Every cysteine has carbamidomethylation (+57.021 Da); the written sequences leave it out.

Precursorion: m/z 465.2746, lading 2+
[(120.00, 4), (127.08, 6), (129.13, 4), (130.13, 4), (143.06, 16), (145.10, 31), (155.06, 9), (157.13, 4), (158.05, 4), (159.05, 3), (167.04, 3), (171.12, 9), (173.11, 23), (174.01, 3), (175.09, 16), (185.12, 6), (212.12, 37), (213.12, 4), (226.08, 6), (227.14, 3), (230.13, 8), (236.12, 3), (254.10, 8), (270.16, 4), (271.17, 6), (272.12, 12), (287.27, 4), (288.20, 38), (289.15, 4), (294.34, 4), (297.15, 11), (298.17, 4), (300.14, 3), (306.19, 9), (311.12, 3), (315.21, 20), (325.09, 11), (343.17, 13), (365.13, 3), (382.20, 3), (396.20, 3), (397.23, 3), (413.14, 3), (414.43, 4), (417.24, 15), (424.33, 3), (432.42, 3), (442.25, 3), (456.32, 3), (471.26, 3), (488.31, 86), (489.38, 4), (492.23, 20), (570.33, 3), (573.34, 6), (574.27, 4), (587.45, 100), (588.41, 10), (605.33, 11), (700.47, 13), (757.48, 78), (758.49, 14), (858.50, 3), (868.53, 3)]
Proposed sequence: ATGLVAELR [0.99]
Monoisotopic mass: 928.5342 Da; Precursor mass error: +0.5 ppm; Cleavages seen: 8 of 8; Source protein: Histidine--tRNA ligase (hisS, A0ABU5LV50); Residues: 341-349; Neutral mass: 928.535 Da; Order taken from the database: none
Fragment annotation:
587.45 → y5
488.31 → y4
757.48 → y7
288.20 → y2
212.12 → b3-H2O
145.10 → a2
173.11 → b2
315.21 → a4
175.09 → y1
417.24 → y3
758.49 → y7 iso1
343.17 → b4
700.47 → y6
588.41 → y5 iso1
155.06 → b2-H2O
230.13 → b3
271.17 → y2-NH3
157.13 → y1-H2O
270.16 → y2-H2O
489.38 → y4 iso1
456.32 → parent-H2O²⁺
424.33 → b5-H2O
471.26 → y4-NH3
570.33 → y5-NH3
858.50 → y8
442.25 → b5

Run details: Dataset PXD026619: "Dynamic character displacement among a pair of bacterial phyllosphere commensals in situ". Organisms in this study: Rhizobium sp. Leaf68 and Sphingomonas sp. Leaf257. Cell pellets lysed in urea with sonication, reduced, alkylated, trypsin digested, C18 desalted; analysed by nanoUPLC on Orbitrap Fusion Tribrid, 3% ACN/0.1% FA resolubilization. Proteins were digested with trypsin. The measurements used Orbitrap Fusion as the mass spectrometer and HCD for fragmentation. The fragment scans are low resolution (about ±0.5 m/z).